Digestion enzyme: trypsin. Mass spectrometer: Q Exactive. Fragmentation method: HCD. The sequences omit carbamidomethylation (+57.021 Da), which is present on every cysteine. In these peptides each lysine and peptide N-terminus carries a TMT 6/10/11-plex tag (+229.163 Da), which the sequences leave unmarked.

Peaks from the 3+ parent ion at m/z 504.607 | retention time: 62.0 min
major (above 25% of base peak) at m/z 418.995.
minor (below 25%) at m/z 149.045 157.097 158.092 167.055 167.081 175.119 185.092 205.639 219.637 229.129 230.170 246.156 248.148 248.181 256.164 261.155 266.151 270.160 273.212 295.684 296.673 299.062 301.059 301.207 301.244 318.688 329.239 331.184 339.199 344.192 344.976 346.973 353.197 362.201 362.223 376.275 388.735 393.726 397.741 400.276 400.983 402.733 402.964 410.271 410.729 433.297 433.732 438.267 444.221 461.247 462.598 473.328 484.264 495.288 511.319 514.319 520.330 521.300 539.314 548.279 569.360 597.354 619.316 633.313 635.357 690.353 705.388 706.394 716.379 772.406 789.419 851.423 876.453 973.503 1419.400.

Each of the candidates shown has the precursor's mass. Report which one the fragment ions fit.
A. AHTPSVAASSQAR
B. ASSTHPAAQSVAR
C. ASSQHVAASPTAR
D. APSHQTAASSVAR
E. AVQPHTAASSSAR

Best fit: A

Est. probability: 0.99
Assigned peaks: 690.353 -> y7; 230.170 -> intact tag; 438.267 -> b2; 301.207 -> b1; 619.316 -> y6; 548.279 -> y5; 539.314 -> b3; 353.197 -> b5-18^2+; 175.119 -> y1; 362.201 -> b5^2+; 789.419 -> y8; 876.453 -> y9; 270.160 -> b3^2+; 273.212 -> a1; 219.637 -> b2^2+; 410.271 -> a2; 511.319 -> a3; 461.247 -> y4; 521.300 -> b3-18; 246.156 -> y2; 973.503 -> y10; 229.129 -> y2-17; 158.092 -> y1-17; 261.155 -> b3-18^2+; 444.221 -> y4-17; 318.688 -> b4^2+; 402.733 -> b6-18^2+; 705.388 -> b5-18